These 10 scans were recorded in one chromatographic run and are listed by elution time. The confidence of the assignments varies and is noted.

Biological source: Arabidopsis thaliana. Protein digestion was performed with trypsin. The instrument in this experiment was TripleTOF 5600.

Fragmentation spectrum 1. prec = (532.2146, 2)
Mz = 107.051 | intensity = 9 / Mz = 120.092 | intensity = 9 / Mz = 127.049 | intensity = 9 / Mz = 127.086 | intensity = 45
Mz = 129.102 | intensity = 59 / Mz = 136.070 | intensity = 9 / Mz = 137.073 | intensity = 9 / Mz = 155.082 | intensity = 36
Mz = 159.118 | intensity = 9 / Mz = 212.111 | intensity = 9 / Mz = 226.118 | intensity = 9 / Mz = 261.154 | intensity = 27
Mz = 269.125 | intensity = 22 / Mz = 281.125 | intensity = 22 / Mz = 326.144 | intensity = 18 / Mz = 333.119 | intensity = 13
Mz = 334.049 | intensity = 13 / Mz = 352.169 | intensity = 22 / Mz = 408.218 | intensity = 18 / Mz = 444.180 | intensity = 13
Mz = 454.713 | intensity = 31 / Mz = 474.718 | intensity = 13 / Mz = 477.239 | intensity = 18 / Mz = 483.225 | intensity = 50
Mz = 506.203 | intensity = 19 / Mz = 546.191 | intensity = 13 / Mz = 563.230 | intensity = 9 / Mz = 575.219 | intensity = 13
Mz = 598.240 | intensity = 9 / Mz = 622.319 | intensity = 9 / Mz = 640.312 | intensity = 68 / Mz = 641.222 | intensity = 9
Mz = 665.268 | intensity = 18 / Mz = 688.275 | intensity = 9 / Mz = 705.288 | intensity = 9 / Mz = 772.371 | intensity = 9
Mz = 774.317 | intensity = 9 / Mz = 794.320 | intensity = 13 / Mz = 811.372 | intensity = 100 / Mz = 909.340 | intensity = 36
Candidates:
1) GPGNYS[+79.9663]FNK (0.99)
Interpreted peaks:
m/z 261.15: y2
m/z 408.22: y3
m/z 575.22: y4
m/z 909.34: y7
m/z 155.08: b2
m/z 326.14: b4
m/z 129.10: y1-H2O
m/z 477.24: y4-H3PO4
m/z 640.31: y5-H3PO4
m/z 811.37: y7-H3PO4
m/z 454.71: y8-H3PO4^2
m/z 137.07: b2-H2O
m/z 705.29: b7-H3PO4
m/z 127.09: a2
m/z 483.23: precursor-H3PO4^2
m/z 269.13: PGN internal

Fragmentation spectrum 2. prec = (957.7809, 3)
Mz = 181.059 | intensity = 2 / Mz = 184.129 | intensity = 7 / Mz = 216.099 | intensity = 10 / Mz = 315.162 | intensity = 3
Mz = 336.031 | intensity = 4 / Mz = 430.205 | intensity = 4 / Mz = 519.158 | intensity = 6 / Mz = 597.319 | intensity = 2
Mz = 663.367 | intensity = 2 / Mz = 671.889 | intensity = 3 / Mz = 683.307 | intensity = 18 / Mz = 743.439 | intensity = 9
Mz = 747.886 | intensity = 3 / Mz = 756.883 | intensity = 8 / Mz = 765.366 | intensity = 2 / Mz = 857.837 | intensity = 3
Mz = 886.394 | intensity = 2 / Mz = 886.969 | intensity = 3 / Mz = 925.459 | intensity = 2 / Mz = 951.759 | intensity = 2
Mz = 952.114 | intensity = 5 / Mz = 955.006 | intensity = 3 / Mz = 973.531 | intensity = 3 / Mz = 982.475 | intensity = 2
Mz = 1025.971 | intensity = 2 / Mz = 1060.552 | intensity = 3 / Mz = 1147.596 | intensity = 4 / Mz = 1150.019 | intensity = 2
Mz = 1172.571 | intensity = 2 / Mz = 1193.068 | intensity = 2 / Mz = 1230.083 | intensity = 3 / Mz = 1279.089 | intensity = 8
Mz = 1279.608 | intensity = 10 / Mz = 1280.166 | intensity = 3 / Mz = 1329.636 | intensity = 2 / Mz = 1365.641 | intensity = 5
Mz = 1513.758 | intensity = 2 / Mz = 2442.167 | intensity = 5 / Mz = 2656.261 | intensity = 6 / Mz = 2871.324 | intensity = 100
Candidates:
1) SQVDGSTEQS[+79.9663]PKLESASSTEPEELKK (0.55)
2) SQVDGS[+79.9663]TEQSPKLESASSTEPEELKK (0.20)
3) SQVDGST[+79.9663]EQSPKLESASSTEPEELKK (0.10)
Interpreted peaks (best match):
m/z 743.44: y6
m/z 973.53: y8
m/z 1060.55: y9
m/z 1147.60: y10
m/z 886.97: y16^2
m/z 1193.07: y21^2
m/z 2442.17: y22
m/z 1279.09: y23^2
m/z 2656.26: y24
m/z 216.10: b2
m/z 315.16: b3
m/z 430.21: b4
m/z 1025.97: y18-NH3^2
m/z 1172.57: y22-H3PO4^2
m/z 1230.08: y23-H3PO4^2
m/z 1279.61: y24-H3PO4^2
m/z 951.76: precursor-H2O^3
m/z 952.11: precursor-NH3^3
m/z 2871.32: precursor

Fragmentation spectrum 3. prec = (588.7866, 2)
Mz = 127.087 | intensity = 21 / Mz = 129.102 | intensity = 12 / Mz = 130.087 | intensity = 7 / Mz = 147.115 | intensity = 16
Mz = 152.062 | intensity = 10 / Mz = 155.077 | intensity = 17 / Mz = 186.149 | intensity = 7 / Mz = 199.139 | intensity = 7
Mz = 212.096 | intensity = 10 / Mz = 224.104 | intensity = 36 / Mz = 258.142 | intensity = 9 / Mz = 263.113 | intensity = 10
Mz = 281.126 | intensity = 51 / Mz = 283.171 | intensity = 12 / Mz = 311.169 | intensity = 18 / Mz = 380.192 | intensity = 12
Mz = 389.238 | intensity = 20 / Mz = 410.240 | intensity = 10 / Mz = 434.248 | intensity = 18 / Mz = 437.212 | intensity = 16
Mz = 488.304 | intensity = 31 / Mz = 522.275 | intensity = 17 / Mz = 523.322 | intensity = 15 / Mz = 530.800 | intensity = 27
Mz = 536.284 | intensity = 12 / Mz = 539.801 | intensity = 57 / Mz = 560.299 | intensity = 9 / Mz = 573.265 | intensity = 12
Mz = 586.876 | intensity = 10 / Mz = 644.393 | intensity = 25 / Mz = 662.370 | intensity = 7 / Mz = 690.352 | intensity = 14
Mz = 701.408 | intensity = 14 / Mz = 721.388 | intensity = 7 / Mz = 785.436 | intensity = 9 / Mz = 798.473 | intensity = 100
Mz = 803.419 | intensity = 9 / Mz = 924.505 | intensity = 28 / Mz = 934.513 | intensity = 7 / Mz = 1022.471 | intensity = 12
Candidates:
1) GPGS[+79.9663]PGGVVLEK (0.99)
Interpreted peaks:
m/z 147.12: y1
m/z 389.24: y3
m/z 488.30: y4
m/z 644.39: y6
m/z 701.41: y7
m/z 798.47: y8
m/z 1022.47: y10
m/z 129.10: y1-H2O
m/z 130.09: y1-NH3
m/z 258.14: y2-H2O
m/z 434.25: y9-H3PO4^2
m/z 924.51: y10-H3PO4
m/z 281.13: b4-H3PO4
m/z 690.35: b9-H3PO4
m/z 127.09: a2
m/z 539.80: precursor-H3PO4^2
m/z 311.17: PGGV internal
m/z 410.24: PGGVV internal
m/z 523.32: PGGVVL internal

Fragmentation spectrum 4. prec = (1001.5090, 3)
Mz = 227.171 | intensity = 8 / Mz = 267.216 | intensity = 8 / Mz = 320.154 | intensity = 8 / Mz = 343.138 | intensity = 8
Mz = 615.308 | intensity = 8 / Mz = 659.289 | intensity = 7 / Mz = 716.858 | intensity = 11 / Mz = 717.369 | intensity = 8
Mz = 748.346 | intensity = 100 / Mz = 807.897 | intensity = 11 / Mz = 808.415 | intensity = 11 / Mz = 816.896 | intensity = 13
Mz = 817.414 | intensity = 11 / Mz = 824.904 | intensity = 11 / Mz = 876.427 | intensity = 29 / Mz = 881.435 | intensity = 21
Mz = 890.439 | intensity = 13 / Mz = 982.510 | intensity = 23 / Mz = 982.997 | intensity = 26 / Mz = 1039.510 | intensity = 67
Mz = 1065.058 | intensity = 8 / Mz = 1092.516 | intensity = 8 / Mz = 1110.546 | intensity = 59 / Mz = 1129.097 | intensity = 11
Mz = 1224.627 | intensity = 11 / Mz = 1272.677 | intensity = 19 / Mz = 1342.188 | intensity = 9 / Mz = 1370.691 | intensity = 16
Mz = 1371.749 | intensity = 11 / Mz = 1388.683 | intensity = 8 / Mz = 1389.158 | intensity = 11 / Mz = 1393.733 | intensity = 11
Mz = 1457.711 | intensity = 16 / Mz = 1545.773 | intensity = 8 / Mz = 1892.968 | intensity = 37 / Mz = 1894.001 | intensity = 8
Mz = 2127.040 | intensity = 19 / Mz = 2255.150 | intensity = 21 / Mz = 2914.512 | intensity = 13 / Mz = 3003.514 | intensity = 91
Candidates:
1) IIGFDNTRQVQC[+57.0215]ISFIAYKPPSFTEA (0.90)
Interpreted peaks:
m/z 748.35: y7
m/z 876.43: y8
m/z 1039.51: y9
m/z 1110.55: y10
m/z 1370.69: y12
m/z 1457.71: y13
m/z 1388.68: y24^2
m/z 227.17: b2
m/z 1272.68: b11
m/z 716.86: b12^2
m/z 1545.77: b13
m/z 816.90: b14^2
m/z 890.44: b15^2
m/z 1892.97: b16
m/z 982.51: b17^2
m/z 2127.04: b18
m/z 2255.15: b19
m/z 1342.19: b23^2
m/z 1092.52: y10-H2O
m/z 807.90: b14-H2O^2
m/z 808.42: b14-NH3^2
m/z 881.44: b15-H2O^2

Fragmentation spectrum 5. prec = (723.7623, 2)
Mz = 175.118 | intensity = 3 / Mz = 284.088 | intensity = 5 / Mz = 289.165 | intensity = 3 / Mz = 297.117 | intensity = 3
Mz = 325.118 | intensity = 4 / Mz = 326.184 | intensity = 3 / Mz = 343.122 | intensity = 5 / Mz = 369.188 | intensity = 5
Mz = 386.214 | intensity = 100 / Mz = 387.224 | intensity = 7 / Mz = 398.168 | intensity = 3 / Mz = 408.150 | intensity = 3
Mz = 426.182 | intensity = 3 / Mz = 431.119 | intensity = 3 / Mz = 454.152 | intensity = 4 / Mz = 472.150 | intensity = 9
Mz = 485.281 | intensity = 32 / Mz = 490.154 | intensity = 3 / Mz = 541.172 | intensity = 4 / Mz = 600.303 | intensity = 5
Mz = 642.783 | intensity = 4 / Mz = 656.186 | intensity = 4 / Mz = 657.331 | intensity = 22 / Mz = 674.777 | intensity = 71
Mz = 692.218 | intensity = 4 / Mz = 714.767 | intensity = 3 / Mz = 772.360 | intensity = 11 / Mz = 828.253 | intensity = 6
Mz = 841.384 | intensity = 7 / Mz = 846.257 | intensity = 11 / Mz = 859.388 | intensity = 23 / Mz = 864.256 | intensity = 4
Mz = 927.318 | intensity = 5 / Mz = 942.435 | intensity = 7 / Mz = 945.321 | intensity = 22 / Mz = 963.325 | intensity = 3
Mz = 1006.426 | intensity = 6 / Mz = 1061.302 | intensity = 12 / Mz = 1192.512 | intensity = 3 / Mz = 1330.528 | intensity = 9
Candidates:
1) SS[+79.9663]GEM[+15.9949]SDGDVPGGR (0.50)
2) S[+79.9663]SGEM[+15.9949]SDGDVPGGR (0.45)
Interpreted peaks (best match):
m/z 175.12: y1
m/z 289.17: y3
m/z 386.21: y4
m/z 485.28: y5
m/z 600.30: y6
m/z 657.33: y7
m/z 772.36: y8
m/z 859.39: y9
m/z 1006.43: y10
m/z 1061.30: b10
m/z 369.19: y4-NH3
m/z 841.38: y9-H2O
m/z 343.12: b4-H3PO4
m/z 490.15: b5-H3PO4
m/z 692.22: b7-H3PO4
m/z 864.26: b9-H3PO4
m/z 963.33: b10-H3PO4
m/z 674.78: precursor-H3PO4^2
m/z 714.77: precursor-H2O^2

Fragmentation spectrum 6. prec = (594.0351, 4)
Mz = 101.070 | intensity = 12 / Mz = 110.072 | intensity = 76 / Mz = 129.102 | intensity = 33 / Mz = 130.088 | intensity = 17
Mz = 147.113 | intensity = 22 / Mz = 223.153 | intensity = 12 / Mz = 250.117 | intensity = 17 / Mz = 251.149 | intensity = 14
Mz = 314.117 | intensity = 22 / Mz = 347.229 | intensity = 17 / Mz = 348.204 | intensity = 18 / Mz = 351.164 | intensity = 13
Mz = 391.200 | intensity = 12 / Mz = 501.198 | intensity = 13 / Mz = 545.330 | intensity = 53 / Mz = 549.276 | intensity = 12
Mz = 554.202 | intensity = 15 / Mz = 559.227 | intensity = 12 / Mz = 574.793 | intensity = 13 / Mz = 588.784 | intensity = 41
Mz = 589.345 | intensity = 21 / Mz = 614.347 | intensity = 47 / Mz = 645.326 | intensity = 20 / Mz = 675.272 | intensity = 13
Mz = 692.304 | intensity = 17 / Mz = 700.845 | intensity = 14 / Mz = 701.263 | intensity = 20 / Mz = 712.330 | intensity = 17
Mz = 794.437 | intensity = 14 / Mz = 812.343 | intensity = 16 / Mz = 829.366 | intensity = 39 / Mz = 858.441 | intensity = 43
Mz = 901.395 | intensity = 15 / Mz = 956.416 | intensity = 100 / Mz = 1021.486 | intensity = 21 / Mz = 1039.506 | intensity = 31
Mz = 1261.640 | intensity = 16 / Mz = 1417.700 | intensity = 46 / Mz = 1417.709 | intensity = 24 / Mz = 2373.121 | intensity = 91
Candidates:
1) KFDWDHPLHLQPM[+15.9949]S[+79.9663]PTTVK (0.99)
Interpreted peaks:
m/z 147.11: y1
m/z 347.23: y3
m/z 545.33: y5
m/z 712.33: y6
m/z 956.42: y8
m/z 391.20: b3
m/z 692.30: b5
m/z 829.37: b6
m/z 1039.51: b8
m/z 588.78: b9^2
m/z 645.33: b10^2
m/z 1417.70: b11
m/z 129.10: y1-H2O
m/z 130.09: y1-NH3
m/z 614.35: y6-H3PO4
m/z 858.44: y8-H3PO4
m/z 675.27: b5-NH3
m/z 812.34: b6-NH3
m/z 1021.49: b8-H2O
m/z 700.85: b11-NH3^2
m/z 2373.12: precursor
m/z 251.15: LH internal
m/z 348.20: HPL internal
m/z 554.20: DWDH internal
m/z 589.35: PLHLQ internal
m/z 101.07: Q immonium
m/z 110.07: H immonium

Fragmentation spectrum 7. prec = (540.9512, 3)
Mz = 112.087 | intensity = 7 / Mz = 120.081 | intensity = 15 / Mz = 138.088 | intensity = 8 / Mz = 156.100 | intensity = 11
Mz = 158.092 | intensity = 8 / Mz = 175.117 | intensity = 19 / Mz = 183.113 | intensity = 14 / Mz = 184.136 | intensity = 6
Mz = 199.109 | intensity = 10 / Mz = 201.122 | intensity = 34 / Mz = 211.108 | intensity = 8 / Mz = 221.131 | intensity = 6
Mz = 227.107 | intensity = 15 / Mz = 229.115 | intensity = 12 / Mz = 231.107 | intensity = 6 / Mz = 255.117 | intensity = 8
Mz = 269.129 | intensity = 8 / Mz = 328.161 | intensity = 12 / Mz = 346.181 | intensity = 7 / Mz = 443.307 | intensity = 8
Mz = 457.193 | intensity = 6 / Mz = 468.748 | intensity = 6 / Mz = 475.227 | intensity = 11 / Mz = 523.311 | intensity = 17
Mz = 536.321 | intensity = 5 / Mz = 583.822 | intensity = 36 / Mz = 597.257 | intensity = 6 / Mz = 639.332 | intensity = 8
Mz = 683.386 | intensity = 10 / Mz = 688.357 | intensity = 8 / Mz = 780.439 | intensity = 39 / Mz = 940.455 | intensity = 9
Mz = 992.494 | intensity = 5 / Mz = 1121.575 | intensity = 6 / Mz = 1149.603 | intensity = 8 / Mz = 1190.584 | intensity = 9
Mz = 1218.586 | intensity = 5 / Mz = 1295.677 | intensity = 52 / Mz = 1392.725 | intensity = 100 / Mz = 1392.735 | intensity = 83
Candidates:
1) EVPETERPFTFLR (0.99)
Interpreted peaks:
m/z 175.12: y1
m/z 536.32: y4
m/z 683.39: y5
m/z 780.44: y6
m/z 583.82: y9^2
m/z 1295.68: y10
m/z 1392.73: y11
m/z 229.12: b2
m/z 158.09: y1-NH3
m/z 1149.60: y9-NH3
m/z 639.33: y10-H2O^2
m/z 688.36: y11-NH3^2
m/z 211.11: b2-H2O
m/z 201.12: a2
m/z 457.19: PETE internal
m/z 112.09: R-NH3 immonium
m/z 120.08: F immonium

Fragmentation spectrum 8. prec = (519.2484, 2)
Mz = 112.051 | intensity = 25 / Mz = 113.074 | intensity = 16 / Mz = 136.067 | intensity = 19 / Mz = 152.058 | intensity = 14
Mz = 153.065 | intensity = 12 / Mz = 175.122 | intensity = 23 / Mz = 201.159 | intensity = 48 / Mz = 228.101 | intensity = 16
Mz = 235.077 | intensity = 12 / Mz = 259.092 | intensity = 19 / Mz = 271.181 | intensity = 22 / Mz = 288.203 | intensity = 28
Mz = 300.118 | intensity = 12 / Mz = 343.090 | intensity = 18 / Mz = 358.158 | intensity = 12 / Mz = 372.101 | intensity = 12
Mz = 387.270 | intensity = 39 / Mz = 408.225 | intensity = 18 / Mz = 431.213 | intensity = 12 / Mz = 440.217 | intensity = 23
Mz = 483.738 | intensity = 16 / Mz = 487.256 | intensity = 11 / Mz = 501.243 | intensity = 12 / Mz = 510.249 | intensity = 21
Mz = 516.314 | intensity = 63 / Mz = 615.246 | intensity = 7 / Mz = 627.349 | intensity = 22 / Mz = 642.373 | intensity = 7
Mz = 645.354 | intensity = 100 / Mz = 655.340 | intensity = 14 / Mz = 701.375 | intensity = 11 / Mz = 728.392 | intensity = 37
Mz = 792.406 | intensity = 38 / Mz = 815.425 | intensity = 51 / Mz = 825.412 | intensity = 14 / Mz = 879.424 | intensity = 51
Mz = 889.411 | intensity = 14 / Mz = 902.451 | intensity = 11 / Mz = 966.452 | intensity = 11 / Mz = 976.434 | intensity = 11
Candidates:
1) ASSM[+15.9949]EEVLR (0.99)
Interpreted peaks:
m/z 175.12: y1
m/z 288.20: y2
m/z 387.27: y3
m/z 516.31: y4
m/z 645.35: y5
m/z 792.41: y6
m/z 879.42: y7
m/z 440.22: y7^2
m/z 966.45: y8
m/z 483.74: y8^2
m/z 271.18: y2-NH3
m/z 627.35: y5-H2O
m/z 728.39: y6-CH4SO
m/z 815.43: y7-CH4SO
m/z 431.21: y7-H2O^2
m/z 228.10: b3-H2O
m/z 510.25: precursor-H2O^2
m/z 235.08: SM[+15.9949] internal
m/z 259.09: EE internal
m/z 358.16: EEV internal

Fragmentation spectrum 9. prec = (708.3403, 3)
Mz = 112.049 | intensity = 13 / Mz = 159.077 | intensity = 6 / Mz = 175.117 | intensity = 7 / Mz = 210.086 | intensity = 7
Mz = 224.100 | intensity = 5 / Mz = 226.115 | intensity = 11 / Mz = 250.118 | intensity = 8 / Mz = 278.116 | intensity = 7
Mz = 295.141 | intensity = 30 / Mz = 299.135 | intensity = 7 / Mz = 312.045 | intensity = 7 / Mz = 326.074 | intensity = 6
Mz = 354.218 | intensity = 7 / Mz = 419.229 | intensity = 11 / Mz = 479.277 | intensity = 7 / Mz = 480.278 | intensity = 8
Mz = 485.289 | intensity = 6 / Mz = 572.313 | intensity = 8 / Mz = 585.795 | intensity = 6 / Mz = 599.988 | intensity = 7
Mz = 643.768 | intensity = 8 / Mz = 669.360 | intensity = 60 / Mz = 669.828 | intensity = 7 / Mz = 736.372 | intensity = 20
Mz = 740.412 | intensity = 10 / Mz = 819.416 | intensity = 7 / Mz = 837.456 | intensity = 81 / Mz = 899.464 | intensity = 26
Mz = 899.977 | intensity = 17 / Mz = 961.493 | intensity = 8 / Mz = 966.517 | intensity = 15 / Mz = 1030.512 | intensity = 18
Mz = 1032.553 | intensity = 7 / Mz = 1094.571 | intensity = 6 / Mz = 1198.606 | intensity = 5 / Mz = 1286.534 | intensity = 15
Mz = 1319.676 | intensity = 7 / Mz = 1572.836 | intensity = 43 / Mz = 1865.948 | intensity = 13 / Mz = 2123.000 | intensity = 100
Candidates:
1) GTS[+79.9663]PQPRPQQEPAPSNPVR (0.98)
Interpreted peaks:
m/z 175.12: y1
m/z 485.29: y4
m/z 572.31: y5
m/z 669.36: y6
m/z 740.41: y7
m/z 837.46: y8
m/z 419.23: y8^2
m/z 966.52: y9
m/z 1094.57: y10
m/z 1319.68: y12
m/z 1572.84: y14
m/z 899.46: y16^2
m/z 159.08: b2
m/z 326.07: b3
m/z 1286.53: b11
m/z 643.77: b11^2
m/z 354.22: y3-NH3
m/z 2123.00: precursor
m/z 299.14: PSN internal
m/z 736.37: PRPQQE internal

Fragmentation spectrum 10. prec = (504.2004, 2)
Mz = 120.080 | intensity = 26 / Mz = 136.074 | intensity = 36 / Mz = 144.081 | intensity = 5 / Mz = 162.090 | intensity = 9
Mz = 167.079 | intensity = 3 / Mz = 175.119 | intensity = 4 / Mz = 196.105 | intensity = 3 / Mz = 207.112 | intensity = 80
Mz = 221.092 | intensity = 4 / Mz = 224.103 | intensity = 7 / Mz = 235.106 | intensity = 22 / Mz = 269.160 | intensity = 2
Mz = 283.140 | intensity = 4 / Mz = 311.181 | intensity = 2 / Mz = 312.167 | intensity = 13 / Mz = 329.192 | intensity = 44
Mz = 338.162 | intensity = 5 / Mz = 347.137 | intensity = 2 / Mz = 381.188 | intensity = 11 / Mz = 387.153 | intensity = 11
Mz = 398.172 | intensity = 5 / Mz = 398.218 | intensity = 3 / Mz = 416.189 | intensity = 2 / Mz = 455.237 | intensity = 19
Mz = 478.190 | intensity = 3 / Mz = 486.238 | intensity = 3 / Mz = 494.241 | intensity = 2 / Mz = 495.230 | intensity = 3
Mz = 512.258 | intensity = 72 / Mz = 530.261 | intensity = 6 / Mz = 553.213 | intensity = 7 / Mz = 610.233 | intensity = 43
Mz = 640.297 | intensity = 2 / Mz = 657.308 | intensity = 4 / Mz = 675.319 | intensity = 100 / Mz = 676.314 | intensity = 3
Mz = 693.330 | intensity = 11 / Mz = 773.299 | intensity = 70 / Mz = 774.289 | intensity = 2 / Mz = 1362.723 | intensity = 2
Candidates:
1) SFYGGS[+79.9663]PGR (0.99)
Interpreted peaks:
m/z 175.12: y1
m/z 329.19: y3
m/z 553.21: y5
m/z 610.23: y6
m/z 773.30: y7
m/z 387.15: y7^2
m/z 235.11: b2
m/z 398.17: b3
m/z 311.18: y3-H2O
m/z 312.17: y3-NH3
m/z 398.22: y4-H3PO4
m/z 455.24: y5-H3PO4
m/z 512.26: y6-H3PO4
m/z 675.32: y7-H3PO4
m/z 338.16: y7-H3PO4^2
m/z 207.11: a2
m/z 221.09: YG internal
m/z 120.08: F immonium
m/z 136.07: Y immonium